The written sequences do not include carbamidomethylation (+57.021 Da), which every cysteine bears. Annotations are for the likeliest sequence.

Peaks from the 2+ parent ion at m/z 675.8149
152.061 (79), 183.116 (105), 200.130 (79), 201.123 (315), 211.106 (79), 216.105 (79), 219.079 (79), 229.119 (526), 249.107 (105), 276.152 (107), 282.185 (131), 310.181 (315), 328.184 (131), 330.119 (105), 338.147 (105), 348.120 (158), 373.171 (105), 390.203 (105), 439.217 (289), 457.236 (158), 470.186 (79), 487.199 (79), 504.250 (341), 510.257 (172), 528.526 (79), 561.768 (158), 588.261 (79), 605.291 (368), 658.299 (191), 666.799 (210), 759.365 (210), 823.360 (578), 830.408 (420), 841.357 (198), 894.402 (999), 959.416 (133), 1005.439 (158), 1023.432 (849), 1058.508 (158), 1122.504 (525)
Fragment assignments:
- a(2), 201.123
- b(2)-H2O, 211.106
- int. AM(+15.99), 219.079
- b(2), 229.119
- y(2), 276.152
- b(3)-H2O, 310.181
- b(3), 328.184
- int. EAM(+15.99), 348.120
- y(3)-NH3, 373.171
- y(3), 390.203
- b(4)-H2O, 439.217
- b(4), 457.236
- y(4), 504.250
- b(5)-H2O, 510.257
- y(10)^2, 561.768
- y(5)-NH3, 588.261
- y(5), 605.291
- p-H2O^2, 666.799
- y(7)-CH4SO, 759.365
- y(7), 823.360
- y(8)-CH4SO, 830.408
- y(8), 894.402
- y(9)-H2O, 1005.439
- y(9), 1023.432
- y(10)-CH4SO, 1058.508
- y(10), 1122.504
Candidates:
  EVVEAM(+15.99)ATNNEK | 99%
Mods: oxidation on M6
Calculated monoisotopic mass: 1349.6133 Da
Precursor mass error: +1.4 ppm
Cleavages seen: 8 of 11
Neutral mass: 1349.615 Da
Residues the ladder does not order: E1-V2, M6-A7, E11-K12

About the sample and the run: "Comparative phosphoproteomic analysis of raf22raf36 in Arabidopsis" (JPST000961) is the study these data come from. Sample source (organism): Arabidopsis thaliana. The study examines how the Raf-like kinases Raf36 and Raf22, which act downstream of SnRK2 kinases, shape abscisic acid (ABA) signalling in Arabidopsis. Phosphoproteomes of wild-type and raf22raf36-1 double mutant plants were compared to find proteins phosphorylated downstream of these kinases. The proteins underwent trypsin digestion. Instrument used: TripleTOF 5600.